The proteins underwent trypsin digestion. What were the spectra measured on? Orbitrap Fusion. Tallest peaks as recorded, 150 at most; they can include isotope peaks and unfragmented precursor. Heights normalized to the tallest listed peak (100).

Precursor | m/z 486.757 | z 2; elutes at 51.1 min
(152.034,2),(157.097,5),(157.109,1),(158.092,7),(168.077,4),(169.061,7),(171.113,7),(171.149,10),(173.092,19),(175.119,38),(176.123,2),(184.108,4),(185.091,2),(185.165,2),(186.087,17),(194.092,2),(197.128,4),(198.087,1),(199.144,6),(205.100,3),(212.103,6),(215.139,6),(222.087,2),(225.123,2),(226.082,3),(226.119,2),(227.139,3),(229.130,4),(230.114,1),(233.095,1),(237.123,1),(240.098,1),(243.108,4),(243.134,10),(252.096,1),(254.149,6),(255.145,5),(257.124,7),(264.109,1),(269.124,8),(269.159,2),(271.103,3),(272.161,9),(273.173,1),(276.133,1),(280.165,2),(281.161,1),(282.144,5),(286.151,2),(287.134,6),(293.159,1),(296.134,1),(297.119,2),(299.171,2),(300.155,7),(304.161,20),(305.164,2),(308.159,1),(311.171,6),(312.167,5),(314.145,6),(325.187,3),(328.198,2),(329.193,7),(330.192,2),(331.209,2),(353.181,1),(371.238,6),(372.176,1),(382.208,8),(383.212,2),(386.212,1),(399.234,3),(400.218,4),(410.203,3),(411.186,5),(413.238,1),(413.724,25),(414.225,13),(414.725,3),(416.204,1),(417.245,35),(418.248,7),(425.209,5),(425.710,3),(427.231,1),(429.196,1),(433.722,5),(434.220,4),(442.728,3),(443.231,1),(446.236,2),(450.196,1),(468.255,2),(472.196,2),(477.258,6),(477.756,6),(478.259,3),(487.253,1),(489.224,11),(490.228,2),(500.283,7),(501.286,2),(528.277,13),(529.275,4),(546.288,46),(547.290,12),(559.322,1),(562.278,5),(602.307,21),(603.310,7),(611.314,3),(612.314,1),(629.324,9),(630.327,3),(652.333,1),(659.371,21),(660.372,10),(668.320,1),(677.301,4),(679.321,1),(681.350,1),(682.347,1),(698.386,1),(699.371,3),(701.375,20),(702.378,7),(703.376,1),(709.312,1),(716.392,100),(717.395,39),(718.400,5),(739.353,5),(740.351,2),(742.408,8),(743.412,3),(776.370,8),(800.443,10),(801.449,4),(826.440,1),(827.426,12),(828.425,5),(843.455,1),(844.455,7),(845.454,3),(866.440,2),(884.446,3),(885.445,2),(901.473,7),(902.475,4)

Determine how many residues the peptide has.
Peptide length = 9 residues.

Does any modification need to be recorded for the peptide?
No, none to report.

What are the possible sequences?
AGQGLEIER
Match confidence: 99%

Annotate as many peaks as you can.
716.392 [y6], 546.288 [y4], 717.395 [y6+i], 175.119 [y1], 417.245 [y3], 413.724 [y7-H2O²⁺], 659.371 [y5], 304.161 [y2], 186.087 [int GQ], 528.277 [y4-H2O], 414.225 [y7-H2O²⁺+i], 827.426 [y7-NH3], 547.290 [y4+i], 660.372 [y5+i], 243.134 [int LE], 901.473 [y8], 171.113 [int GL], 300.155 [int GLE], 257.124 [b3], 844.455 [y7], 158.092 [y1-NH3], 418.248 [y3+i], 287.134 [y2-NH3], 215.139 [int LE-CO], 314.145 [b4], 282.144 [int GLE-H2O], 828.425 [y7-NH3+i], 718.400 [y6+2i], 400.218 [y3-NH3], 243.108 [int GQG], 229.130 [a3], 902.475 [y8+i], 699.371 [y6-NH3], 442.728 [y8-NH3²⁺], 399.234 [y3-H2O], 884.446 [y8-NH3], 410.203 [b5-NH3], 414.725 [y7-H2O²⁺+2i], 845.454 [y7+i], 297.119 [b4-NH3], 286.151 [y2-H2O], 176.123 [y1+i], 305.164 [y2+i], 299.171 [int QGL], 330.192 [y5²⁺], 225.123 [int LE-H2O], 885.445 [y8-NH3+i], 240.098 [b3-NH3], 443.231 [y8-NH3²⁺+i], 826.440 [y7-H2O], 413.238 [int GLEI], 698.386 [y6-H2O], 296.134 [b4-H2O], 157.109 [y1-H2O], 372.176 [int EIE], 652.333 [b7-NH3], 427.231 [b5]
Probable second peptide in the scan: QTLEEVPR [z=2] - 230.114 [b2], 371.238 [y3], 500.283 [y4], 629.324 [y5], 742.408 [y6], 843.455 [y7]